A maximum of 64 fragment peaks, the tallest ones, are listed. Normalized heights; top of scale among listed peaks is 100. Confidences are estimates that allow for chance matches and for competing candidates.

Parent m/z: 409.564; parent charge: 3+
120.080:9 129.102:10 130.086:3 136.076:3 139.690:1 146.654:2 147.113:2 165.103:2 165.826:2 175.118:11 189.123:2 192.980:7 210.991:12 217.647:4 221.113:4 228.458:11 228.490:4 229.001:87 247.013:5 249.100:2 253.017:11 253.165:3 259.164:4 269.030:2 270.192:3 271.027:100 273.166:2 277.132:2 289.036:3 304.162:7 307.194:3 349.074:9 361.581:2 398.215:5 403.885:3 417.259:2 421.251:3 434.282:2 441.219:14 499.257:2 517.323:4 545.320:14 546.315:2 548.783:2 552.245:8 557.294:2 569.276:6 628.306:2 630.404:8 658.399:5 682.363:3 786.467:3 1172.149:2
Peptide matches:
1. IRFQLQHER - near certain
Modifications: none | Molecular formula: C54H87N19O14 | Intensity explained: 26% | Protein: Mitochondrial thiamine pyrophosphate carrier (SLC25A19, Q9HC21) | Neutral mass: 1225.670 Da | Order taken from the database: none
Explained peaks: Imm-F 120.080 | y1 175.118 | y3++ 221.113 | b2-NH3 253.165 | b2 270.192 | b4++ 273.166 | y2 304.162 | precursor-NH3+++ 403.885 | b3 417.259 | y3 441.219 | a4 517.323 | b4 545.320 | y8-NH3++ 548.783 | y4-NH3 552.245 | y8++ 557.294 | y4 569.276 | a5 630.404 | b5 658.399 | y5 682.363 | b6 786.467

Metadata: The material is from Homo sapiens. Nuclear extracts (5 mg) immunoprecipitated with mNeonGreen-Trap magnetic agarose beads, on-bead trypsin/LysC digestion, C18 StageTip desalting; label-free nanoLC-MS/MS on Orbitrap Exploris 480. Sample conditions: strain: HEK-293T; material: nuclear extract; extract: mNeonGreen-Trap immunoprecipitation. Digest: trypsin. Spectra were acquired by HCD fragmentation; the instrument was Orbitrap Exploris 480.